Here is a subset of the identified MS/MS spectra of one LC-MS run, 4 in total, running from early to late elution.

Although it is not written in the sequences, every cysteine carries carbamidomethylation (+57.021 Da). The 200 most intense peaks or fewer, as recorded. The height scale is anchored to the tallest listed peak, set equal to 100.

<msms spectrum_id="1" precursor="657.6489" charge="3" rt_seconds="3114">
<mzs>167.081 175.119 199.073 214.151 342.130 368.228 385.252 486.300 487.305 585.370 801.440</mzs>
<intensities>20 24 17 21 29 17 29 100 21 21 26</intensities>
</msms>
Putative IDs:
  AAPSSPEDASEQDTVTPLR (90%)
Fragment annotation:
  175.12 y1
  385.25 y3
  486.30 y4
  585.37 y5
  801.44 y7
  368.23 y3-NH3
  342.13 internal PED
  487.31 y4 13C

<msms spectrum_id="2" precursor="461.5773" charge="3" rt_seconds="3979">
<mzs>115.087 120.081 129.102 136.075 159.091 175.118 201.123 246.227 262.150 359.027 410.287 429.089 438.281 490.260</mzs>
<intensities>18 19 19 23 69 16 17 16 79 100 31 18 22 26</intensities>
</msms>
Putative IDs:
  RPALPDGWLDSR (90%)
Fragment annotation:
  175.12 y1
  262.15 y2
  490.26 y4
  438.28 b4
  410.29 a4
  159.09 immonium W

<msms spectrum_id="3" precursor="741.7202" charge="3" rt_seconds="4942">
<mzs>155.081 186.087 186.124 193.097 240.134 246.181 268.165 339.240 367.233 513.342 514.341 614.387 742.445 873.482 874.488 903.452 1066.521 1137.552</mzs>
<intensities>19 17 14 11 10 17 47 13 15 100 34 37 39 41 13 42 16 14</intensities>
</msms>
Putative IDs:
  KALQEEFGYANVMQTPGLVK (90%)
Fragment annotation:
  246.18 y2
  513.34 y5
  614.39 y6
  873.48 y8
  903.45 b8
  1066.52 b9
  1137.55 b10
  155.08 internal PG
  186.09 internal AN
  268.17 internal PGL
  367.23 internal PGLV
  514.34 y5 13C
  874.49 y8 13C

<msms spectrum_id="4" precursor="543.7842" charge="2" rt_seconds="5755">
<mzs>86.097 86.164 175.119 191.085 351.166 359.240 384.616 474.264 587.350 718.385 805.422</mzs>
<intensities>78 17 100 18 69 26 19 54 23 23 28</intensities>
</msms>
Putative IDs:
  (-17.03)-QAVSMIDAIR (99%)
Fragment annotation:
  175.12 y1
  359.24 y3
  474.26 y4
  587.35 y5
  718.39 y6
  805.42 y7
  351.17 b4-H2O
  86.10 immonium L/I

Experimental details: Sample from Microbacterium sp. LEw-1055. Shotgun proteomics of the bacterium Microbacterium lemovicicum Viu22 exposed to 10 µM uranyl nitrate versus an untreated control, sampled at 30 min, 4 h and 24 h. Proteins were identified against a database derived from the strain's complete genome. Sample details: strain: Viu22. Proteins were cut into peptides with trypsin. Instrument used: Q Exactive HF.